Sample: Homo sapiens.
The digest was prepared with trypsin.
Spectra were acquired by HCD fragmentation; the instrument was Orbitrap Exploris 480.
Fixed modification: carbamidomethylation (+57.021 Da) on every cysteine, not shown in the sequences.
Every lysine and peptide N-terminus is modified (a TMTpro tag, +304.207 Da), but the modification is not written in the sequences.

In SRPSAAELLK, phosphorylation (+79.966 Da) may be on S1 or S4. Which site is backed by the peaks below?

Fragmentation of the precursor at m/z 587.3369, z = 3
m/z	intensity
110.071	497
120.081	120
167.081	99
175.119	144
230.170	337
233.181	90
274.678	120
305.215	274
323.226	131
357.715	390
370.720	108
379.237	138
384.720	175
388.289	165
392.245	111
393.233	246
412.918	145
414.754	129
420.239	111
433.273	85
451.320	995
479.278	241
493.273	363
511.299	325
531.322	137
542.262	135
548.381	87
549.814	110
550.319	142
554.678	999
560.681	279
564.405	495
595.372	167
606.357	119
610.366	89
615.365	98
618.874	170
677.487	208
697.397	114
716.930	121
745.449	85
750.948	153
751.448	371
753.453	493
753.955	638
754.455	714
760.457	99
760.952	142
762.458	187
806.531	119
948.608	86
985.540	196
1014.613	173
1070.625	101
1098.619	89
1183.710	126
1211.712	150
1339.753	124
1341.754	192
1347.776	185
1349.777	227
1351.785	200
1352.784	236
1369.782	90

Localization to S4 is in line with b_2++ at 274.678 and b_1 at 392.245; localization to S1 is not. The site is S4, that is, SRPS(+79.97)AAELLK.

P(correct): 99%
Fragment assignments: b_2++ = 274.678; tag ion = 305.215; b_4-H3PO4++ = 357.715; b_1 = 392.245; b_5-H3PO4++ = 393.233; y_1 = 451.320; b_7-H3PO4++ = 493.273; b_2-NH3 = 531.322; b_7++ = 542.262; b_8-H3PO4++ = 549.814; b_8-H3PO4++ iso1 = 550.319; prec-H3PO4+++ = 554.678; y_2 = 564.405; b_9-H3PO4++ = 606.357; y_3 = 677.487; y_4 = 806.531; y_6 = 948.608; b_7-H3PO4 = 985.540; b_8-H3PO4 = 1098.619; b_9-H3PO4 = 1211.712